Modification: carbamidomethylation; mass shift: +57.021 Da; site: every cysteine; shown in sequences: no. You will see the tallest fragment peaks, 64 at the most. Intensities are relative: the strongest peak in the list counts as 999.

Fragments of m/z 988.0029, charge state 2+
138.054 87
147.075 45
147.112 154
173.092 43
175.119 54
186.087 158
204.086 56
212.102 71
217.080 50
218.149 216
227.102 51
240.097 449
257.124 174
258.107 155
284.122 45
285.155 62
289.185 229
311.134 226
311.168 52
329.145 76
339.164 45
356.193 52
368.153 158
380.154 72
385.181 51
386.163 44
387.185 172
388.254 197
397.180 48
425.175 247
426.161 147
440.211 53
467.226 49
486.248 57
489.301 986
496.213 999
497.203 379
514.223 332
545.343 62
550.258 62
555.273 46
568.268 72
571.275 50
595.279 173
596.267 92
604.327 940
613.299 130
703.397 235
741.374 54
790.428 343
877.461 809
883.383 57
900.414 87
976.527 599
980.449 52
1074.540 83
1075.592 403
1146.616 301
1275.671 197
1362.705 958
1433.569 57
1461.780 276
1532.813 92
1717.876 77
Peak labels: {"147.112": "y(1)+", "186.087": "internal AN", "217.080": "internal SE", "218.149": "y(2)+", "240.097": "b(2)-H2O+", "257.124": "internal ANA", "258.107": "b(2)+", "285.155": "internal NAV", "289.185": "y(3)+", "311.134": "b(3)-H2O+", "329.145": "b(3)+", "356.193": "internal ANAV", "385.181": "internal QANA", "387.185": "internal AVSE", "388.254": "y(4)+", "425.175": "b(4)-H2O+", "426.161": "b(4)-NH3+", "489.301": "y(5)+", "496.213": "b(5)-H2O+", "497.203": "b(5)-NH3+", "514.223": "b(5)+", "595.279": "b(6)-H2O+", "596.267": "b(6)-NH3+", "604.327": "y(6)+", "613.299": "b(6)+", "703.397": "y(7)+", "790.428": "y(8)+", "877.461": "y(9)+", "883.383": "b(9)-NH3+", "900.414": "b(9)+", "976.527": "y(10)+", "1075.592": "y(11)+", "1275.671": "y(13)+", "1362.705": "y(14)+", "1461.780": "y(15)+", "1532.813": "y(16)+", "1717.876": "y(18)+"}
Best candidate: EQANAVSEAVVSSVN(+0.98)TVAAK - 99%
Chemical formula: C82H139N23O33 | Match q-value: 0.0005 | Neutral mass: 1973.991 Da | Stretches of unproven order: E1-Q2, E8-A9

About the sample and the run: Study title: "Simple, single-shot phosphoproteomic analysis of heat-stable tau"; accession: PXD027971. Species in the dataset: Macaca mulatta and Rattus norvegicus. Digested with trypsin. Measurements were performed with Q Exactive as the instrument.